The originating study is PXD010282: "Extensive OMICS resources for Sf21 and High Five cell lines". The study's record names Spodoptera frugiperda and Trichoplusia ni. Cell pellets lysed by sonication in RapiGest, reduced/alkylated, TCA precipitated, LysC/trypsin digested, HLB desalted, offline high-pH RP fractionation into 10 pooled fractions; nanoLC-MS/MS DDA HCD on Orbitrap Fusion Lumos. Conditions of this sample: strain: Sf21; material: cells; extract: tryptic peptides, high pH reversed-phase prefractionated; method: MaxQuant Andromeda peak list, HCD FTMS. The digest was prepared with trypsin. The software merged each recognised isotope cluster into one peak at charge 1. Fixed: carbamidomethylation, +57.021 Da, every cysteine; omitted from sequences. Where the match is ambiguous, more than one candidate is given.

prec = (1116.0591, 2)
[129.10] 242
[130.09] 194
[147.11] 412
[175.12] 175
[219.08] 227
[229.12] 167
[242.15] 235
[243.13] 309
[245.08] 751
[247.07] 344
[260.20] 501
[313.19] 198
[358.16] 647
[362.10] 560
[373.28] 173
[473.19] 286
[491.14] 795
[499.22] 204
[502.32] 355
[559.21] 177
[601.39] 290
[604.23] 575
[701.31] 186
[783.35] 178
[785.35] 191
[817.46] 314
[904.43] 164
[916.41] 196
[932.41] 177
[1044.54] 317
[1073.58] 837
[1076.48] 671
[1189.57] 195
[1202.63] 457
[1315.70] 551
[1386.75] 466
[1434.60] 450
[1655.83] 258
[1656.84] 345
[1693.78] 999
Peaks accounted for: {"y1": 147.11, "y2": 260.20, "y3": 373.28, "y4": 502.32, "y5": 601.39, "y7": 817.46, "y10": 1073.58, "y11": 1202.63, "y12": 1315.70, "y13": 1386.75, "b2": 247.07, "b3": 362.10, "b4": 491.14, "b5": 604.23, "b8": 916.41, "y1-H2O": 129.10, "y1-NH3": 130.09, "a2": 219.08, "EV internal": 229.12, "LQ internal": 242.15, "EL internal": 243.13, "DE internal": 245.08, "LQA internal": 313.19, "DEL internal": 358.16}
What it could be: {"DMDELLQALEGAQSEVEILK": 0.99}
Monoisotopic mass: 2230.1039 Da
Mass error: -0.1 ppm
Share of listed intensity explained: 66%
Cleavages seen: 14 of 19
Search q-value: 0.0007